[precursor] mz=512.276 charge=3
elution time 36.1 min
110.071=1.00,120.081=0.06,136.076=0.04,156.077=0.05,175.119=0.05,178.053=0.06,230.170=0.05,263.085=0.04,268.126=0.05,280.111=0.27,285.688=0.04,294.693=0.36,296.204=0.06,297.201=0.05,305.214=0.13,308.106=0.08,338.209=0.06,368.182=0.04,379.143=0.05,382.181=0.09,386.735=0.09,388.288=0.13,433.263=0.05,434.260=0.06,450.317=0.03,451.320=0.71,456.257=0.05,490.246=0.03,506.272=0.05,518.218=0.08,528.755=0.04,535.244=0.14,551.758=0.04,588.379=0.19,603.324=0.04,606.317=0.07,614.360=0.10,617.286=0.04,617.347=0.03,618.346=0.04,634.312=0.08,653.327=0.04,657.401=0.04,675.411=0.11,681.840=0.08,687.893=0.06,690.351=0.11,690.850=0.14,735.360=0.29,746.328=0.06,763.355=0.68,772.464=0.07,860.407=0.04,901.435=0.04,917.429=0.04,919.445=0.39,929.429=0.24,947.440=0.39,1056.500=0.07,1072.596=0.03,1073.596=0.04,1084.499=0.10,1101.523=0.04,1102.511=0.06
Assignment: C(+57.02)FARVEPSHK(+304.21)
Estimated confidence: firm, 99%
Modifications: carbamidomethylation on C1 and a TMTpro tag on K10
Monoisotopic mass: 1533.8047 Da
Intensity explained: 80%
Bond coverage: 9 of 9
Precursor neutral mass: 1533.806 Da
Peaks accounted for: 110.071 (Imm-H), 451.320 (y1), 763.355 (b6), 947.440 (b8), 919.445 (a8), 294.693 (y2^2+), 735.360 (a6), 280.111 (a2), 929.429 (b8-18), 588.379 (y2), 535.244 (b4), 305.214 (cleaved tag), 675.411 (y3), 614.360 (y8^2+), 1084.499 (b9), 382.181 (b6^2+), 386.735 (y4^2+), 634.312 (b5), 518.218 (b4-17), 308.106 (b2), 1056.500 (a9), 772.464 (y4), 606.317 (a5), 338.209 (y3^2+), 746.328 (b6-17), 120.081 (Imm-F), 687.893 (y9^2+), 456.257 (int ARVE), 506.272 (parent-18^3+), 268.126 (b4^2+), 379.143 (b3), 657.401 (y3-18), 617.286 (b5-17), 860.407 (b7)

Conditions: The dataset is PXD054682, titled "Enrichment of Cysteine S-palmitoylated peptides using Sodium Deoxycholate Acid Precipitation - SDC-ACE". The study covers Acyrthosiphon pisum and Mus musculus. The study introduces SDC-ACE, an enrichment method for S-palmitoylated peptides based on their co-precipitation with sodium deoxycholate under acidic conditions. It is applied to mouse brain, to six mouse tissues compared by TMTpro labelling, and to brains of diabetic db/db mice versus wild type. Experimental condition: material: tissue membrane protein fraction (pooled TMT mix of six tissues); tmt channels: kidney, heart, brain, liver, brown adipose tissue, white adipose tissue (2 replicates each), tissue mixture; extract: SDC-ACE enriched de-palmitoylated peptides; method: TMTpro labelling, high pH RP fractionation, Orbitrap Exploris 480, HCD; fraction: high pH fraction 05. Enzyme used for proteolysis: trypsin. Fragmentation was done with HCD.